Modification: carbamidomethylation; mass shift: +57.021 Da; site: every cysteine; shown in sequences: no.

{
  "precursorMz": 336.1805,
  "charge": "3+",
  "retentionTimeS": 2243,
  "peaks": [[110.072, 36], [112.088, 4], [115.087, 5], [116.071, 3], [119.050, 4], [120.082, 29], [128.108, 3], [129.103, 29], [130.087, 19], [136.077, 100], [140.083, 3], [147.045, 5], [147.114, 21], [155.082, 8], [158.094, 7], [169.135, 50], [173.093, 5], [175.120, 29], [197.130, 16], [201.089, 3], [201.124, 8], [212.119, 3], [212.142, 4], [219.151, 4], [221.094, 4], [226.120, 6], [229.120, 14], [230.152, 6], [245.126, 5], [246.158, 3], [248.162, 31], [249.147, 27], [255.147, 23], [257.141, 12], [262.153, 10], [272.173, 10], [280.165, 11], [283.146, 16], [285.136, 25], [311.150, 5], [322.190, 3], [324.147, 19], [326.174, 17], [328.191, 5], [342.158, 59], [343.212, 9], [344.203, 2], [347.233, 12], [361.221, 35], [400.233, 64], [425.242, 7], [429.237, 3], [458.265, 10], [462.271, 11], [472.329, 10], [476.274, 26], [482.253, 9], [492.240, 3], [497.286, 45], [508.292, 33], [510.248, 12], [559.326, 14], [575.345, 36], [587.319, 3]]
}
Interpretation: HFGPAPGAPR
Confidence: confident, 99%
Elemental formula: C46H67N15O11; Theoretical neutral mass: 1005.5144 Da; Error: +5.2 ppm; Share of listed intensity explained: 41%; Bonds covered: 7 of 9; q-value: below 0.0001; Neutral mass: 1005.520 Da
Assignments:
175.120	y1
272.173	y2
343.212	y3
400.233	y4
497.286	y5
249.147	y5++
285.136	b2
342.158	b3
510.248	b5
158.094	y1-NH3
255.147	y2-NH3
324.147	b3-H2O
492.240	b5-H2O
257.141	a2
482.253	a5
226.120	int(GPA)
110.072	immonium H
112.088	immonium R-NH3
120.082	immonium F

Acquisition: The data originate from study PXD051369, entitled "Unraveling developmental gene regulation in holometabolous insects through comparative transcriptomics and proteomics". The sample under study is from Bombyx mori. Experimental condition: material: whole animal; time: egg, freshly laid (white); stage: egg. Digestion of the proteins employed trypsin. MS/MS on Orbitrap Exploris 480, fragmentation by HCD.